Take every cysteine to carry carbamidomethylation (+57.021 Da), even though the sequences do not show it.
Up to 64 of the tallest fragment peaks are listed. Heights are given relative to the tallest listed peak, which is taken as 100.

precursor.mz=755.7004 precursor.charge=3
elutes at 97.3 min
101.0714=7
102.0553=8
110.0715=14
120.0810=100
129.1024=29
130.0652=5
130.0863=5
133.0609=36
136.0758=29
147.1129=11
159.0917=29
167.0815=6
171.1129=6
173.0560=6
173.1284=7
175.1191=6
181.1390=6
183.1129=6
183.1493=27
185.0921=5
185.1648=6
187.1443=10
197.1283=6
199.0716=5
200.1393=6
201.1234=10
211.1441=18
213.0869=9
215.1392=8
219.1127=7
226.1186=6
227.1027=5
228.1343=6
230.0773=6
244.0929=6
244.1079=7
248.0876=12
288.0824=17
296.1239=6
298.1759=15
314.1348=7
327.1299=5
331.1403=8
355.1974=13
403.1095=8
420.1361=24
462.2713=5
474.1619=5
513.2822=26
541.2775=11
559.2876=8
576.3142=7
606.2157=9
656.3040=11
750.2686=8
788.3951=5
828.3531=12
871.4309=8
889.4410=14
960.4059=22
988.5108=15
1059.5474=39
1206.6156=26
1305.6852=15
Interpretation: KIGYNPDTVAFVPISGWN[Deamidated]GDN (firm)
Mods: deamidation on N18
Formula: C103H149N25O33
Matched intensity: 77%
Cleavages seen: 13 of 20
Neutral mass: 2264.079 Da
Order not fixed by the main ion series: K1-Y4, P6-D7, P13-I14, S15-G16, N18-G19
Annotation:
m/z 120.0810: immonium F
m/z 133.0609: y1
m/z 136.0758: immonium Y
m/z 159.0917: immonium W
m/z 171.1129: internal IG
m/z 173.0560: internal N[Deamidated]G
m/z 173.1284: internal TV-CO
m/z 183.1129: internal TV-H2O
m/z 183.1493: internal PI-CO
m/z 185.0921: internal PD-CO
m/z 197.1283: internal VP
m/z 201.1234: internal TV
m/z 211.1441: internal PI
m/z 213.0869: internal PD
m/z 219.1127: internal AF
m/z 230.0773: y2-H2O
m/z 244.1079: internal GW
m/z 248.0876: y2
m/z 288.0824: y3-NH3
m/z 296.1239: internal PDT-H2O
m/z 298.1759: internal PIS
m/z 314.1348: internal PDT
m/z 327.1299: internal NPD
m/z 331.1403: internal SGW
m/z 355.1974: internal PISG
m/z 403.1095: y4-NH3
m/z 420.1361: y4
m/z 462.2713: b4
m/z 474.1619: internal WN[Deamidated]GD
m/z 541.2775: internal PISGW
m/z 559.2876: b5-NH3
m/z 576.3142: b5
m/z 606.2157: y5
m/z 656.3040: internal PISGWN[Deamidated]
m/z 750.2686: y7
m/z 788.3951: b7
m/z 871.4309: b8-H2O
m/z 889.4410: b8
m/z 960.4059: y9
m/z 988.5108: b9
m/z 1059.5474: b10
m/z 1206.6156: b11
m/z 1305.6852: b12

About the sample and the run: Species of origin: Homo sapiens. Sample conditions: material: T lymphocyte nuclei; silac mix: resting vs IL-2 stimulated 5 min. MS2 fragmentation method: HCD.